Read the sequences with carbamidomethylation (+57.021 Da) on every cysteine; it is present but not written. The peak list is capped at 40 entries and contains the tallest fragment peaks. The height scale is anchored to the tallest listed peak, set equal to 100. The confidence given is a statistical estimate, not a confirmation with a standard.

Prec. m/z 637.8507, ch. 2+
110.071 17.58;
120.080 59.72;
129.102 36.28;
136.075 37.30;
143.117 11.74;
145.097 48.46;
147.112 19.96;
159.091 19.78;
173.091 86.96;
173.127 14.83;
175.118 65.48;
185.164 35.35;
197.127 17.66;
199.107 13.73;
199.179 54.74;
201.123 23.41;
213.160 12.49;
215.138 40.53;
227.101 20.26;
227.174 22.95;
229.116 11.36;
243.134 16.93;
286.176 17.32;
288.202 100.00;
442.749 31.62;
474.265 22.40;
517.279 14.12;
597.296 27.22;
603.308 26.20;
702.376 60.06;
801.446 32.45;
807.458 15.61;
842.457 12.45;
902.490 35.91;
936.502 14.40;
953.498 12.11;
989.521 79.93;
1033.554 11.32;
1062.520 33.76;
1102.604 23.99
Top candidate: TALSTVVEAIDR (confidence 99%)
PTMs: none | Monoisotopic mass: 1273.6878 Da | Precursor mass error: -0.7 ppm | Share of listed intensity explained: 42% | Backbone bonds with an ion: 6 of 11 | Peptide ends: one end was not made by the enzyme
Marked peaks: 173.091 is b2; 989.521 is y9; 175.118 is y1; 702.376 is y6; 145.097 is a2; 902.490 is y8; 442.749 is y8-H2O++; 603.308 is y5; 1102.604 is y10; 201.123 is int(LS); 286.176 is b3; 173.127 is int(LS-CO); 229.116 is int(VE)

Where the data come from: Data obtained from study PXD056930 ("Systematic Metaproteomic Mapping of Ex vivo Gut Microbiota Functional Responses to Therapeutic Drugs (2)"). Sample conditions: organism: human gut metagenome; material: feces (ex vivo cultured gut microbiota). Enzyme: trypsin. Mass spectrometer Orbitrap Exploris 480, fragmentation HCD.